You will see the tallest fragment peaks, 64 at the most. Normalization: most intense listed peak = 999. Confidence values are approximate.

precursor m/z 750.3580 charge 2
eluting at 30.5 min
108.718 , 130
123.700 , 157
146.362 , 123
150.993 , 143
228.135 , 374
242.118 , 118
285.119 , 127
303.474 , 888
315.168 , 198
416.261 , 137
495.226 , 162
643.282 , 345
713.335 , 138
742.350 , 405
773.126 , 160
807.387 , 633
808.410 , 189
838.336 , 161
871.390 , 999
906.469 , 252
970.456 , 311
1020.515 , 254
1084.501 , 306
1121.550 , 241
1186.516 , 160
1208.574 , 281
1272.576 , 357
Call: LNSTNVEVM[+15.9949]TM[+15.9949]TK
Estimated confidence: 99%
Matched intensity: 46%; Cleavages seen: 7 of 12; Source protein: Proteasome subunit alpha type-5 (Prosalpha5, Q95083); Measured neutral mass: 1498.701 Da; Stretches of unproven order: L1-N2, M9-K13
Identified fragments: y_7+ 871.390; y_6+ 742.350; b_2+ 228.135; y_11+ 1272.576; y_5+ 643.282; y_8+ 970.456; y_9+ 1084.501; y_10-CH4SO+ 1121.550; b_3+ 315.168

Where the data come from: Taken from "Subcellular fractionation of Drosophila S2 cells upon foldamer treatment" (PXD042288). The sample derives from Drosophila melanogaster. The sample: material: cultured cells; medium: Schneider's Drosophila medium; time: 48 h. The digestion used trypsin. Setup: Q Exactive HF, HCD.